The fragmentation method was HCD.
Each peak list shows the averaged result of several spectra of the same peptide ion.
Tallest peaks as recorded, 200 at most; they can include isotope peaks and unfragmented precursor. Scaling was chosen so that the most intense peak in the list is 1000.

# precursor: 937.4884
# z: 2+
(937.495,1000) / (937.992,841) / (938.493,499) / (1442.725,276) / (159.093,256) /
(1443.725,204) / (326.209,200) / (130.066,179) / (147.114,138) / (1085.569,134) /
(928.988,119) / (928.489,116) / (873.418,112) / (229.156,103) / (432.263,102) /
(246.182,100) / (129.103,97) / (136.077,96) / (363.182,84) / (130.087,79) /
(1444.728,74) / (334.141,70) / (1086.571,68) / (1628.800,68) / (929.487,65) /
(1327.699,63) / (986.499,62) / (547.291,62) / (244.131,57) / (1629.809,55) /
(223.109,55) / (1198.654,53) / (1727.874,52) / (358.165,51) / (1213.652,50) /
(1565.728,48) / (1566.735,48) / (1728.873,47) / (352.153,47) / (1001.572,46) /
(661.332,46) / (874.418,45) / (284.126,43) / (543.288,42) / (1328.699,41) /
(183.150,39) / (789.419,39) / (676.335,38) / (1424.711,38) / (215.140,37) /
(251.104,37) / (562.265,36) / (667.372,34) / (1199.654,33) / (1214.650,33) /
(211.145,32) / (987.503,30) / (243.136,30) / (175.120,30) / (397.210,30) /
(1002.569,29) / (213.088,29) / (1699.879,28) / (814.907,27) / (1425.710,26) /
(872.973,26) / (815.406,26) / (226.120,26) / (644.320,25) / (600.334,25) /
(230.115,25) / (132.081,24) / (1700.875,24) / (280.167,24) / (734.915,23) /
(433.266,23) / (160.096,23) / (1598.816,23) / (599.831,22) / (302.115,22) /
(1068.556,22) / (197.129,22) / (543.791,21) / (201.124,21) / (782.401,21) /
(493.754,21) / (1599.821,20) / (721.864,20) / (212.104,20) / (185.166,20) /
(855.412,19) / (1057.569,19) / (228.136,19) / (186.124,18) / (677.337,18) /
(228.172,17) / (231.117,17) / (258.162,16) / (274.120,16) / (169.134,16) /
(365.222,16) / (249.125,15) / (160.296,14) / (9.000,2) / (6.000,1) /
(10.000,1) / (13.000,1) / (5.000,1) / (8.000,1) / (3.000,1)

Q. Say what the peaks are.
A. y1-18 (129.103); y1-17 (130.087); y1 (147.114); Imm-W (159.093); Imm-W 13C (160.096); int VP-28 (169.134); int VP (197.129); int PD (213.088); int LE-28 (215.140); y2-18 (228.172); y2-17 (229.156); int LE (243.136); y2 (246.182); a2 (249.125); int DW-28 (274.120); int DW (302.115); int LED (358.165); y3 (432.263); y3 13C (433.266); b8^2 (493.754); b9^2 (543.288); b9^2 13C (543.791); y4 (547.291); b4 (562.265); b10^2 (599.831); b10^2 13C (600.334); b5 (661.332); int PDLVLE (667.372); y5 (676.335); y5 13C (677.337); b12^2 (721.864); y12^2 (734.915); y6 (789.419); b13^2 (814.907); b13^2 13C (815.406); b7-18 (855.412); y14^2 (872.973); b7 (873.418); b7 13C (874.418); p-18^2 (928.489); p-18^2 13C (928.988); p-18^2 13C2 (929.487); p^2 (937.495); p^2 13C (937.992); p^2 13C2 (938.493); b8 (986.499); b8 13C (987.503); y8 (1001.572); y8 13C (1002.569); a9 (1057.569); b9 (1085.569); b9 13C (1086.571); b10 (1198.654); b10 13C (1199.654); y10 (1213.652); y10 13C (1214.650); b11 (1327.699); b11 13C (1328.699); b12-18 (1424.711); b12-18 13C (1425.710); b12 (1442.725); b12 13C (1443.725); b12 13C2 (1444.728); b13 (1628.800); b13 13C (1629.809); a14 (1699.879); a14 13C (1700.875); b14 (1727.874); b14 13C (1728.873)

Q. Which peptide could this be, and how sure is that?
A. EFERVPDLVLEDWVK (near certain, 99%)

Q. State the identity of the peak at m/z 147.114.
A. m/z 147.114 is labelled y1, which refers to the last residue (K), charge 1+.